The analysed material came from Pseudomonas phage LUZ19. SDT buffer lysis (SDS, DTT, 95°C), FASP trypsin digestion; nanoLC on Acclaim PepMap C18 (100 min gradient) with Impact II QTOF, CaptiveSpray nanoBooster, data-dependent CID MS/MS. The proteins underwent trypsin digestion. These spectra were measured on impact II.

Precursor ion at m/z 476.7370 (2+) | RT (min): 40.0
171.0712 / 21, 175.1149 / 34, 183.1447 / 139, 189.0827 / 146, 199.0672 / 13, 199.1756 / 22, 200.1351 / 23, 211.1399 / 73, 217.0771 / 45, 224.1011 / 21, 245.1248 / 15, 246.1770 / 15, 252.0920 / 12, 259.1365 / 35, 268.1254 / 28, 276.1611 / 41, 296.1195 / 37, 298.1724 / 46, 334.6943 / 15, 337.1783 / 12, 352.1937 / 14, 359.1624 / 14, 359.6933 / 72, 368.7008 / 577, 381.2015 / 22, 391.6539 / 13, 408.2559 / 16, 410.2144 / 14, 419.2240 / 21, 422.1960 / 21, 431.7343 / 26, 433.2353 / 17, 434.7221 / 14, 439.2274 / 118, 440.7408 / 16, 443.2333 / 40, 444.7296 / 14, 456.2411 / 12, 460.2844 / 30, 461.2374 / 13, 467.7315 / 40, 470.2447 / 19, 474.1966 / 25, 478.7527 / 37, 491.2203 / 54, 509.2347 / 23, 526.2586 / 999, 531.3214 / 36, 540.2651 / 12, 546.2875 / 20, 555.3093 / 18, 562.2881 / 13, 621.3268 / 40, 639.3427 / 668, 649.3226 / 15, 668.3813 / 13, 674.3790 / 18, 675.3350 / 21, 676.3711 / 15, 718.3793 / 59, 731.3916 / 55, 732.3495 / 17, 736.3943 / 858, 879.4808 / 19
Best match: DTPLSYTR
Match probability: 0.99
Alternative assignments: none found
Mods: none
Molecular formula: C41H65N11O15
Precursor error: -7.0 ppm
Intensity explained: 73%
Backbone bonds with an ion: 5 of 7
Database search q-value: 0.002
Residues whose order the peaks leave open: Y6-R8
Fragment assignments: 199.0672 b2-H2O, 259.1365 y2-NH3, 296.1195 b3-H2O, 298.1724 int(PLS), 359.6933 y6-H2O²⁺, 368.7008 y6²⁺, 410.2144 y7-H2O²⁺, 419.2240 y7²⁺, 439.2274 y3, 461.2374 int(PLSY), 467.7315 prec-H2O²⁺, 509.2347 y4-NH3, 526.2586 y4, 562.2881 int(PLSYT), 621.3268 y5-H2O, 639.3427 y5, 718.3793 y6-H2O, 736.3943 y6